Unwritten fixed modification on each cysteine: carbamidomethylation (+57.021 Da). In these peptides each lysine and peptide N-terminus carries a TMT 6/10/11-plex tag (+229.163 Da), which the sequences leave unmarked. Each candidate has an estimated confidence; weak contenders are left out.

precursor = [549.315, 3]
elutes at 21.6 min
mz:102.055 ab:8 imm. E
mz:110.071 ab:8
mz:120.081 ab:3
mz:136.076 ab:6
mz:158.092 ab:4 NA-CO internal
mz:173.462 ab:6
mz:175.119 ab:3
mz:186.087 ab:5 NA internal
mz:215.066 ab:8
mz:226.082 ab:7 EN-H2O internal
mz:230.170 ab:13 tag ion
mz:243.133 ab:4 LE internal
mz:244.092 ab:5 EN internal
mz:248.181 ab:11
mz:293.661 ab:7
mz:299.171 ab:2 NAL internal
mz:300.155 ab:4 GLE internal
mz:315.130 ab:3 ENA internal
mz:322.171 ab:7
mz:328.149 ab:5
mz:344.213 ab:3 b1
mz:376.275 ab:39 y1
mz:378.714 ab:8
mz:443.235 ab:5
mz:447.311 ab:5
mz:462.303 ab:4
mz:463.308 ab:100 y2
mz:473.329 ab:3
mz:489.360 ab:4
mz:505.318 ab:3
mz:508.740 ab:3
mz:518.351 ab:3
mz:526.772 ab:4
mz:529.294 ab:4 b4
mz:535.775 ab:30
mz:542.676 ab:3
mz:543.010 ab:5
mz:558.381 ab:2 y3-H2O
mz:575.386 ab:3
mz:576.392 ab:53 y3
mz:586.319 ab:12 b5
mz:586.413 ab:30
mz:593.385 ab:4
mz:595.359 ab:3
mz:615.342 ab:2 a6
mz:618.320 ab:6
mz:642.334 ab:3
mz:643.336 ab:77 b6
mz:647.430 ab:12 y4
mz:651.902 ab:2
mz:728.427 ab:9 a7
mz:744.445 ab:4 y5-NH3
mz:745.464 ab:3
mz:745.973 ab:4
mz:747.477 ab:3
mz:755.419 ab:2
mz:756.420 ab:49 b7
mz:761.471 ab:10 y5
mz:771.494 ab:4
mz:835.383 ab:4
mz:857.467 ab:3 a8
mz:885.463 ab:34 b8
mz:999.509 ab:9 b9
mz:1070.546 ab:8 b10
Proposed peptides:
* NAGGGGLENALSK (near certain)
Protein match: Immunity-related GTPase family Q protein (IRGQ, Q8WZA9)
Neutral mass: 1644.923 Da
Residues whose order the peaks leave open: A2-G4

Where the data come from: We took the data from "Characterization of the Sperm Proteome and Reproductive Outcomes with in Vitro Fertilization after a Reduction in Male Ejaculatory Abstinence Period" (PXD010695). This one is from Homo sapiens. The sample: material: sperm from semen; clinical group: normal. The digesting enzyme was trypsin. Spectra were recorded on Orbitrap Fusion using HCD fragmentation.